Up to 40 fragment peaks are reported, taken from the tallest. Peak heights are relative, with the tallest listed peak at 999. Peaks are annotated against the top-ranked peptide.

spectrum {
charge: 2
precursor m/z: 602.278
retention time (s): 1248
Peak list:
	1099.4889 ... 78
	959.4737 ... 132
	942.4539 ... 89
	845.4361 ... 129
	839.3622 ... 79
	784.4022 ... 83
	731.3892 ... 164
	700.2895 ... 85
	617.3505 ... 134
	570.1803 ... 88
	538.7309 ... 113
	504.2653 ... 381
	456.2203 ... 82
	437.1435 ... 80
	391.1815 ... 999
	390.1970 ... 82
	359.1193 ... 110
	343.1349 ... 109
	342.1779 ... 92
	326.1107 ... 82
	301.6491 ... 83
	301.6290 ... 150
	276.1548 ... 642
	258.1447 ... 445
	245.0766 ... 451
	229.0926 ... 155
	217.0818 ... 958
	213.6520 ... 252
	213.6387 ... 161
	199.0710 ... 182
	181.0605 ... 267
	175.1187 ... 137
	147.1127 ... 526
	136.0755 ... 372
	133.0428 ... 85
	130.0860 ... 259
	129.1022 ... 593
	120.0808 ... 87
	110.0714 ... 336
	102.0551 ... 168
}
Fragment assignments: immonium E = 102.0551; y1-18 = 129.1022; y1-17 = 130.0860; y1 = 147.1127; a2 = 217.0818; int NN = 229.0926; b2 = 245.0766; y2-18 = 258.1447; y2 = 276.1548; int NNL = 342.1779; int NNN = 343.1349; b3 = 359.1193; y3 = 391.1815; int NNNL = 456.2203; y4 = 504.2653; b5-17 = 570.1803; y5 = 617.3505; b6 = 700.2895; y6 = 731.3892; y7 = 845.4361; y8-17 = 942.4539; y8 = 959.4737
Interpretation: DENNNLLN[+0.9840]EK
Confidence: confident, 99%
Modified residues: deamidation on N8 | Elemental formula: C48H78N14O22 | Explained intensity: 71% | Cleavages seen: 8 of 9 | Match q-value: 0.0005 | Residues the ladder does not order: D1-E2

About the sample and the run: Biological source: Xenopus laevis. The protein sample was treated with trypsin for digestion. Acquired on Q Exactive HF-X with HCD.